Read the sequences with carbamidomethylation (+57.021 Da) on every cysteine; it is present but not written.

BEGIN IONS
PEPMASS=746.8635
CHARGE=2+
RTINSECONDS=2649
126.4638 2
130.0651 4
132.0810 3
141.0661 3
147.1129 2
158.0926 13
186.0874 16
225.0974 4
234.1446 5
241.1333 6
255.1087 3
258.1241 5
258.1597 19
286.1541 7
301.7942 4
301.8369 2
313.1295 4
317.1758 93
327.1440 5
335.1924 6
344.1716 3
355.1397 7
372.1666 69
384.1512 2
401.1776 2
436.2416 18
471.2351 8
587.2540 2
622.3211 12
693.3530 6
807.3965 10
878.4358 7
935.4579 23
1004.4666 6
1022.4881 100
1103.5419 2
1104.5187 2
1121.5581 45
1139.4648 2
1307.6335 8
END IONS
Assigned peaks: 147.1129: y1 +K, 234.1446: y2 +S, 335.1924: y3 +T, 436.2416: y4 +T, 622.3211: y5 +W, 693.3530: y6 +A, 807.3965: y7 +N, 878.4358: y8 +A, 935.4579: y9 +G, 1022.4881: y10 +S, 1121.5581: y11 +V, 1307.6335: y12 +W, 186.0874: b2 +NA, 372.1666: b3 +W, 471.2351: b4 +V, 1103.5419: y11-18, 355.1397: b3-17, 158.0926: a2, 344.1716: a3, 258.1241: AW internal, 258.1597: WV-28 internal, 286.1541: WV internal
ID: NAWVSGANAWTTSK, 0.99
Monoisotopic mass: 1491.7106 Da; Precursor error: +1.2 ppm; Matched intensity: 72%; Bonds covered: 12 of 13; Species: Sordaria macrospora

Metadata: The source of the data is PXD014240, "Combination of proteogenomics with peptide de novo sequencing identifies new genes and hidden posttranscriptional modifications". Taxonomy: Sordaria macrospora. Sample details: strain: R19027 (wild type); genotype: wild type; genome: PRJNA391581; material: mycelium; time: 7 days; medium: BMM liquid medium; method: trypsin digestion, pH 8. The sample was digested using trypsin.